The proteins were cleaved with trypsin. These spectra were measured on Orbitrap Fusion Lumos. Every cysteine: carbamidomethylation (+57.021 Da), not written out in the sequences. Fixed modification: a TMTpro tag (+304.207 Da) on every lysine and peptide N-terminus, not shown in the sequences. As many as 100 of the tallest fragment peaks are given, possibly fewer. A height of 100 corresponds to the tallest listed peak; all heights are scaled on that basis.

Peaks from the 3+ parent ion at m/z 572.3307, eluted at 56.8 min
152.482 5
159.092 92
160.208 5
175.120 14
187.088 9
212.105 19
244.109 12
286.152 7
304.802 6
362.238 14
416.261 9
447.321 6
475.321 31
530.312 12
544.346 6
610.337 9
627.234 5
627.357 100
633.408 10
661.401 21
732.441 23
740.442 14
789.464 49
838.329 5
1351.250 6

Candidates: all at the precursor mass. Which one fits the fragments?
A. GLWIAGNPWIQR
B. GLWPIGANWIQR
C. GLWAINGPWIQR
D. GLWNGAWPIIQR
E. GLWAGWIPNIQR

E. Matched b and y ions by option: 5 for A, 5 for B, 6 for C, 5 for D and 10 for E.

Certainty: 0.99
Peak identities:
m/z 159.092: imm(W)
m/z 175.120: y1
m/z 212.105: int. PN
m/z 244.109: int. GW
m/z 286.152: y2-NH3
m/z 362.238: b1
m/z 416.261: y3
m/z 447.321: a2
m/z 475.321: b2
m/z 530.312: y4
m/z 610.337: y5-NH3
m/z 627.357: y5
m/z 633.408: a3
m/z 661.401: b3
m/z 732.441: b4
m/z 740.442: y6
m/z 789.464: b5